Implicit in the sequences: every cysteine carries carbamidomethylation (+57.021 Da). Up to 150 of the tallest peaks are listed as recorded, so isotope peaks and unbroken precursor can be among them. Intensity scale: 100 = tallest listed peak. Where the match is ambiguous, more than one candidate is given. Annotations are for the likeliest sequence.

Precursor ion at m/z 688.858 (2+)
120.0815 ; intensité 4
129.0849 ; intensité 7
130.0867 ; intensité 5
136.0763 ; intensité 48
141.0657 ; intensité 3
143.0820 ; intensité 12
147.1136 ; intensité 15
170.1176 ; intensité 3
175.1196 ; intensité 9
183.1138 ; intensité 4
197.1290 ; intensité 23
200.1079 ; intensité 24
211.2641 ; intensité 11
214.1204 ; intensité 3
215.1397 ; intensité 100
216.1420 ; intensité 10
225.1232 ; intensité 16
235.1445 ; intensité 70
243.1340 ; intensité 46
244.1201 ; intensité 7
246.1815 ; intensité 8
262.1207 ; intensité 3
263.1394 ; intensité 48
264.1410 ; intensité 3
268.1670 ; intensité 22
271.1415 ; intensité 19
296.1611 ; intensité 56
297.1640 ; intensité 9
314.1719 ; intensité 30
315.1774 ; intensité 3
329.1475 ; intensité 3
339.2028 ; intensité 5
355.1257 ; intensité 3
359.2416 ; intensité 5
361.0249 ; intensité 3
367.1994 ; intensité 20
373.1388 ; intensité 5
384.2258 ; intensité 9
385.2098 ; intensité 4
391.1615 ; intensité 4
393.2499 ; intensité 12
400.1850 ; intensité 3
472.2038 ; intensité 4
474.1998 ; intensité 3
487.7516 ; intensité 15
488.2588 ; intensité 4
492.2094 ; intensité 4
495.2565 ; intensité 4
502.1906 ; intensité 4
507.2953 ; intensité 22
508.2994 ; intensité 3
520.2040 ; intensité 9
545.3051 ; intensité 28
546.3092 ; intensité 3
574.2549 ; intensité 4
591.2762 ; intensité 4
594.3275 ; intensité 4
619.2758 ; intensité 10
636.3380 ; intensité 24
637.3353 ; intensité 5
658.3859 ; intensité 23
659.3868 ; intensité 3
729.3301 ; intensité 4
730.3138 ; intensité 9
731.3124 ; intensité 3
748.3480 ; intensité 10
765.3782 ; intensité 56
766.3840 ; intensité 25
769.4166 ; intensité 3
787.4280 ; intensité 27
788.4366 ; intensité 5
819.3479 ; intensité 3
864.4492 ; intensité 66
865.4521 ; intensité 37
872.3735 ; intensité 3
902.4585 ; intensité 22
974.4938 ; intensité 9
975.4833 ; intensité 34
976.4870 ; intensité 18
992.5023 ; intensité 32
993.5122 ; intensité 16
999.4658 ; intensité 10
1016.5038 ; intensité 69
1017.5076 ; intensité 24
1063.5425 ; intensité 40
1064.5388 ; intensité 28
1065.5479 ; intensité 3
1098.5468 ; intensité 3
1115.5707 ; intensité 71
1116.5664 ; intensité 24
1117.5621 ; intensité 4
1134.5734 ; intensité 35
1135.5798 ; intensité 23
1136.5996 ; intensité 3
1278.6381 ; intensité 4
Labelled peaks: y1 147.11, y2 246.18, y3 393.25, y4 507.30, y5 636.34, y6 765.38, y7 864.45, y8 992.50, y9 1063.54, y10 1134.57, b2 243.13, b3 314.17, b4 385.21, y1-NH3 130.09, y6-NH3 748.35, y8-H2O 974.49, y8-NH3 975.48, y8-H2O 2+ 487.75, b2-H2O 225.12, b3-H2O 296.16, b4-H2O 367.20, b5-H2O 495.26, b6-H2O 594.33, a2 215.14, internal-AA 143.08, internal-NF 262.12, internal-AAQ 271.14, internal-EEN-H2O 355.13, internal-EEN 373.14, internal-LAAQ 384.23, internal-ENF 391.16, internal-VEEN 472.20, internal-EENF 520.20, F immonium 120.08, a2 isotope 216.14, b3-H2O isotope 297.16, b3 isotope 315.18, y4 isotope 508.30, y5 isotope 637.34, y6 isotope 766.38, y7 isotope 865.45, y8-NH3 isotope 976.49, y8 isotope 993.51, y9 isotope 1064.54, y9 2nd isotope 1065.55, y10 isotope 1135.58
Interpretation: ELAAQVEENFVK, 99%
Elemental formula: C61H97N15O21
Explained intensity: 57%
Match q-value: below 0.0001
Protein's organism: Brucella abortus
Residues the ladder does not order: E1-L2

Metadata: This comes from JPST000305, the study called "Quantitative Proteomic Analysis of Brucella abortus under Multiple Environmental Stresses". Source species: Brucella abortus. Protease used: trypsin. The peptides were measured on Q Exactive.